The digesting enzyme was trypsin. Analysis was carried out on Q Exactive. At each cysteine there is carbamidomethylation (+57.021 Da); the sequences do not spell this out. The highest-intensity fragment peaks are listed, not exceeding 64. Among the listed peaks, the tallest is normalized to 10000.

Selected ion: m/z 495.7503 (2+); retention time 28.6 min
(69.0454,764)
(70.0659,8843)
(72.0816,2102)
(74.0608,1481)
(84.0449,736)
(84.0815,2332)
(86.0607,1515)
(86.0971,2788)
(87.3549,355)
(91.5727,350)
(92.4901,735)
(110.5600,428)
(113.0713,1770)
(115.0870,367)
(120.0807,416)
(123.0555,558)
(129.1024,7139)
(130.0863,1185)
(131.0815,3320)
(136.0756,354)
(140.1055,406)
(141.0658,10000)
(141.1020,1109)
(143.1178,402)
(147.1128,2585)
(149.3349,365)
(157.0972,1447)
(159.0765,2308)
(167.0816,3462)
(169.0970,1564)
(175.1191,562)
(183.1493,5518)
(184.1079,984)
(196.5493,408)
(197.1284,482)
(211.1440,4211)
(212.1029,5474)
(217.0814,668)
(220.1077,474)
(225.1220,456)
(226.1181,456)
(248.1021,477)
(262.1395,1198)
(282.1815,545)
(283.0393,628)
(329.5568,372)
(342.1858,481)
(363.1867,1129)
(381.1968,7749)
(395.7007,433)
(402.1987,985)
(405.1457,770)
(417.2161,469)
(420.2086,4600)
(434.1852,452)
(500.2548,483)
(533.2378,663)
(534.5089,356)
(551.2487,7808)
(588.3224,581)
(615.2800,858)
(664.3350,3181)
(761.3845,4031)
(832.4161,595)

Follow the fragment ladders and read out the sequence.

The precursor has m/z 495.7503 and charge 2+, which gives a neutral mass of 989.486 Da.

y-ion series, C-terminus onward, starting at 19.018 (water plus a proton):
y1 147.1128: +128.0950 = K
y2 262.1395: +115.0267 = D
y3 363.1867: +101.0472 = T
y4 420.2086: +57.0219 = G
y5 551.2487: +131.0401 = M
y6 664.3350: +113.0863 = L/I
y7 761.3845: +97.0495 = P
y8 832.4161: +71.0316 = A
From the final y ion to the whole peptide (MH+): 158.08 = possibly A + S, or G + T

These singly charged ions give only part of the sequence: [gap 158.08]APLMGTDK. L stands for leucine or isoleucine, which have the same mass.

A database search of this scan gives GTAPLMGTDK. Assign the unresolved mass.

Gap 158.08 -> GT (158.069)
Peptide mass: 989.485 Da (calculated).

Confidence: 99%
Explained peaks: 70.07 imm P | 74.06 imm T | 84.08 imm K-NH3 | 86.10 imm L/I | 129.10 y1-H2O | 130.09 y1-NH3 | 131.08 a2 | 141.07 b2-H2O | 141.10 internal AP-CO | 147.11 y1 | 159.08 b2 | 169.10 internal AP | 183.15 internal PL-CO | 211.14 internal PL | 212.10 b3-H2O | 217.08 internal TD | 262.14 y2 | 282.18 internal APL | 342.19 internal PLM | 363.19 y3 | 381.20 y7 2+ | 402.20 y4-H2O | 405.15 internal MGTD | 420.21 y4 | 500.25 internal PLMGT | 533.24 y5-H2O | 551.25 y5 | 615.28 internal PLMGTD | 664.34 y6 | 761.38 y7 | 832.42 y8